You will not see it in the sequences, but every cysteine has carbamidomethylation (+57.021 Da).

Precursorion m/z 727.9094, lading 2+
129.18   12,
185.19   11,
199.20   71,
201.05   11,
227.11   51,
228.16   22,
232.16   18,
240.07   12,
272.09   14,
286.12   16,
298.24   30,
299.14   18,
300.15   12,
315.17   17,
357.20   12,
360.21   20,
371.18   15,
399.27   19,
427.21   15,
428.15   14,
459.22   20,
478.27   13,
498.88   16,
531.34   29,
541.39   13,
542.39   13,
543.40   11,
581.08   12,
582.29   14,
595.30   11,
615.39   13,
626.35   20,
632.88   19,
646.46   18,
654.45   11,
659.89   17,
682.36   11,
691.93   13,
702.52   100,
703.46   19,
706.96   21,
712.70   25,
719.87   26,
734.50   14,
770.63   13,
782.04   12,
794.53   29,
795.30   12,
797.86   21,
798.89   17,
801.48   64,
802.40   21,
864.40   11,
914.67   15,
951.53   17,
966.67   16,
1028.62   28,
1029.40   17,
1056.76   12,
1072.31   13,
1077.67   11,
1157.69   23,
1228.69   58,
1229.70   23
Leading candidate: ILAEGGLVGWVQGR, firm, 99%
PTMs: none | Calculated monoisotopic mass: 1453.8041 Da | Error: +0.1 ppm | Intensity explained: 48% | Backbone bonds with an ion: 9 of 13 | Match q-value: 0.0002 | Stretches of unproven order: G9-W10, G13-R14
Fragment assignments:
232.16	y2+
360.21	y3+
459.22	y4+
702.52	y6+
801.48	y7+
914.67	y8+
1028.62	y10+
1157.69	y11+
1228.69	y12+
227.11	b2+
298.24	b3+
427.21	b4+
541.39	b6+
654.45	b7+
1077.67	b11-H2O+
199.20	a2+
399.27	a4+
703.46	y6+ iso1
802.40	y7+ iso1
1229.70	y12+ iso1

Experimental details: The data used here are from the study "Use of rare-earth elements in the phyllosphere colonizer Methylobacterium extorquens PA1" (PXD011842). Sample origin: Methylorubrum extorquens PA1. The study examines how rare-earth elements such as La3+ regulate methanol dehydrogenases and other proteins in the phyllosphere bacterium Methylobacterium extorquens PA1. Proteomes of bacteria recovered from Arabidopsis thaliana leaves (in planta) were compared with those of bacteria grown on plates, and La3+-regulated proteins were identified in defined media. Conditions of this sample: strain: PA1; material: bacterial cells. Peptides were produced with trypsin as the protease. Setup: Orbitrap Fusion, HCD. Fragment m/z values are accurate only to about 0.5.